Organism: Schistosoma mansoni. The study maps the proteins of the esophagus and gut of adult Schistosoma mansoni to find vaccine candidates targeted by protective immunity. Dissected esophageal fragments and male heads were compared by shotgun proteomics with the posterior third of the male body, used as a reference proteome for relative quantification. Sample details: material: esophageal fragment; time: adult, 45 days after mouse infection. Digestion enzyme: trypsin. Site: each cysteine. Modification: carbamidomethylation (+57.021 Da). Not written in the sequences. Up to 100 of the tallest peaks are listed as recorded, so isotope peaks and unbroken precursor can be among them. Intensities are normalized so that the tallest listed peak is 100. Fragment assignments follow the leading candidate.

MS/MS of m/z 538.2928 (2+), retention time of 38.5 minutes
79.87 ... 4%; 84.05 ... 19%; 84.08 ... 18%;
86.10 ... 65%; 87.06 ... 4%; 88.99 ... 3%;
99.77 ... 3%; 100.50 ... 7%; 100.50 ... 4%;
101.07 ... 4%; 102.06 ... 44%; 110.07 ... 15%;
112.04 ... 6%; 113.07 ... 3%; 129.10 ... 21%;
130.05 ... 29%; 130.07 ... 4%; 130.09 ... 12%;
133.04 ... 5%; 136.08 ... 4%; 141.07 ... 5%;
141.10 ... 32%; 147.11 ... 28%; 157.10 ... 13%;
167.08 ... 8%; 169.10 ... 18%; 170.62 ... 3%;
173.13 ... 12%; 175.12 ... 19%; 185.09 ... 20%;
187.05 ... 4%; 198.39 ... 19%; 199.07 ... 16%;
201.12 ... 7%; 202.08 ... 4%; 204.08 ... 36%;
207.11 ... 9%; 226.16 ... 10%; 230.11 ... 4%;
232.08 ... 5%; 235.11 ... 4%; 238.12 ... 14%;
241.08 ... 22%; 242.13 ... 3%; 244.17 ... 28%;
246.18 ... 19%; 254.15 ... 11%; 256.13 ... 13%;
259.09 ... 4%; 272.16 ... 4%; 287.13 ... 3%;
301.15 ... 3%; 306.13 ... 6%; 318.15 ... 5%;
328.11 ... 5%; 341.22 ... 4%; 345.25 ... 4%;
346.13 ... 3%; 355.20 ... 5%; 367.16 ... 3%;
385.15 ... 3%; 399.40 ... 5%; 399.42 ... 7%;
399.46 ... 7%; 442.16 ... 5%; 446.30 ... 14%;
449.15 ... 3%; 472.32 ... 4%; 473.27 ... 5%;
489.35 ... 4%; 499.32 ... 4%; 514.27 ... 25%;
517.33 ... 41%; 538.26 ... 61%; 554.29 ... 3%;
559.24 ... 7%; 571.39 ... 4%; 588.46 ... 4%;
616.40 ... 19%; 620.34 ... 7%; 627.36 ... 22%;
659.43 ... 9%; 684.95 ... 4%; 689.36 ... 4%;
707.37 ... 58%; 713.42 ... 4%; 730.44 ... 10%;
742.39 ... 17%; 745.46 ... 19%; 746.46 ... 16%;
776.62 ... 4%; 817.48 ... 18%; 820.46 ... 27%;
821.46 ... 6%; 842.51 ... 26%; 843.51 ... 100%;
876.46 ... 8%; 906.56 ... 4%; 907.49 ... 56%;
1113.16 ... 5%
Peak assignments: [(86.10, "imm(L/I)"), (707.37, "y6"), (907.49, "y8"), (141.10, "a2"), (147.11, "y1"), (244.17, "y2"), (820.46, "y7"), (129.10, "y1-H2O"), (84.05, "imm(Q-NH3)"), (169.10, "b2"), (84.08, "imm(K-NH3)"), (238.12, "b3-H2O"), (256.13, "b3"), (130.09, "y1-NH3"), (226.16, "y2-H2O"), (620.34, "y5"), (821.46, "y7 M+1"), (355.20, "y3-NH3"), (473.27, "y4"), (101.07, "imm(Q)"), (689.36, "y6-H2O")]
Shortlist:
- APSISFTQPK, 0.99
Modified residues: none
Precursor error: +0.1 ppm
Backbone bonds with an ion: 7 of 9
Source protein: Hemicentin-1 (A0A5K4FDL1)
Residues: 939-948
Taxon: Schistosoma mansoni
Measured neutral mass: 1074.571 Da